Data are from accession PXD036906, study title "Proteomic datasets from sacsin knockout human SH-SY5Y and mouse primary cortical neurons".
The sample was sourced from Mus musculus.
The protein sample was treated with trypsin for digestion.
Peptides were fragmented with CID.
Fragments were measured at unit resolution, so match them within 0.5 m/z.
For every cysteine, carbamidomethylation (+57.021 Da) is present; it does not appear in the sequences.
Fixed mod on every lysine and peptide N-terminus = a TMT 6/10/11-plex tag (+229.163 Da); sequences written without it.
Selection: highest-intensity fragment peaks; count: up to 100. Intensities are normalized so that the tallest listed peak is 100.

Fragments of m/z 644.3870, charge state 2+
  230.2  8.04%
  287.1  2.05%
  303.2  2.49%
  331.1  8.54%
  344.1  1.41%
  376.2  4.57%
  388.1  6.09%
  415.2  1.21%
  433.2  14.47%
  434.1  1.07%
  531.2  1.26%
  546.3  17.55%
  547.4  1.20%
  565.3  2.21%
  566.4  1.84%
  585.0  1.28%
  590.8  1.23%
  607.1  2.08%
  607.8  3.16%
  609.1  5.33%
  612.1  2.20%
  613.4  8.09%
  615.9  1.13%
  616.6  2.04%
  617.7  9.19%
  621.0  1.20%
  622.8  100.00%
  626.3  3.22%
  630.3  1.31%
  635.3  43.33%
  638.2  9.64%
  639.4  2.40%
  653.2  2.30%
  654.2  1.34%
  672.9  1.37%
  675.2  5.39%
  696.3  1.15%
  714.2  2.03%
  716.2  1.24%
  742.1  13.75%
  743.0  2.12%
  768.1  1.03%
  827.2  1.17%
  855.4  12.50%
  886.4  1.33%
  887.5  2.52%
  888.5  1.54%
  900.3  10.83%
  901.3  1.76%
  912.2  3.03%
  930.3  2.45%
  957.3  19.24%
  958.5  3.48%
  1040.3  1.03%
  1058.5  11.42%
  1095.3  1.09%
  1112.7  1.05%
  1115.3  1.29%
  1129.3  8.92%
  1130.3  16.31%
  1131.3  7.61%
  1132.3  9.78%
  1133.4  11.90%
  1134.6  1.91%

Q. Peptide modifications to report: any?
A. None.

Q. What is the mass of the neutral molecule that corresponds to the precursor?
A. From (m/z − 1.00728) × 2 we get 1286.759 Da.

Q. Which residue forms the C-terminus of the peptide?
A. Lysine, written K.

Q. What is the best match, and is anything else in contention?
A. {"TGPQELGK": "firm, 99%"}

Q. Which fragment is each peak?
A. 376.2 = y1, 433.2 = y2, 546.3 = y3, 675.2 = y4, 900.3 = y6, 957.3 = y7, 331.1 = b1, 388.1 = b2, 613.4 = b4, 742.1 = b5, 855.4 = b6, 303.2 = a1, 635.3 = parent-H2O++, 434.1 = y2 iso1, 547.4 = y3 iso1, 743.0 = b5 iso1, 901.3 = y6 iso1, 958.5 = y7 iso1

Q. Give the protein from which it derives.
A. DNA repair protein XRCC1 (Xrcc1, Q60596), residues 311 to 318.

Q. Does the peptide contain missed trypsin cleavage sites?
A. No.